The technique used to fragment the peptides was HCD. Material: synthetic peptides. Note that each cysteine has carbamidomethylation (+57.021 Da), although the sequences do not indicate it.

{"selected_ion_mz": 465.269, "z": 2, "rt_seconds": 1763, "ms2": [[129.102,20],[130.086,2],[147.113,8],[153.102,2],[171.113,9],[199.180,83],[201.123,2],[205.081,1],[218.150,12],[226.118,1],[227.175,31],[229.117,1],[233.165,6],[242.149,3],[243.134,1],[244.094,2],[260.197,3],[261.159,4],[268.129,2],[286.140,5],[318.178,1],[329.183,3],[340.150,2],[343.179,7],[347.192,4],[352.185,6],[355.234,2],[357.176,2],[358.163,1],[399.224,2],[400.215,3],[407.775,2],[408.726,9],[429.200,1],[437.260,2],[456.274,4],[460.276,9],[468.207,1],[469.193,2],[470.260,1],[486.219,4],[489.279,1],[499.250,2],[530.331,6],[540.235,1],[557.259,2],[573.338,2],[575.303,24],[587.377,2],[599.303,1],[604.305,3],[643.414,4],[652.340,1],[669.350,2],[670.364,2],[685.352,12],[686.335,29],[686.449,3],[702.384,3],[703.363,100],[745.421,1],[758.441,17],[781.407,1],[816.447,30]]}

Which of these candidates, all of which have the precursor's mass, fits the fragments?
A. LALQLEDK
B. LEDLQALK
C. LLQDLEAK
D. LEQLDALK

Choose C, LLQDLEAK. A count of matched b and y ions gives 4 for A, 7 for B, 12 for C and 6 for D.

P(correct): 99%
Fragment assignments: y_1 = 147.113, y_2 = 218.150, y_3 = 347.192, y_4 = 460.276, y_5 = 575.303, y_6 = 703.363, y_6++ = 352.185, y_7 = 816.447, y_7++ = 408.726, b_2 = 227.175, b_3 = 355.234, b_4 = 470.260, y_1-H2O = 129.102, y_1-NH3 = 130.086, y_2-NH3 = 201.123, y_3-H2O = 329.183, y_6-H2O = 685.352, y_6-NH3 = 686.335, y_6-H2O++ = 343.179, y_7-NH3++ = 400.215, a_2 = 199.180, DL internal = 229.117, LQ internal = 242.149, LE internal = 243.134, QD internal = 244.094, DLE-H2O internal = 340.150, LQD internal = 357.176, DLE internal = 358.163, DLEA internal = 429.200, QDLE internal = 486.219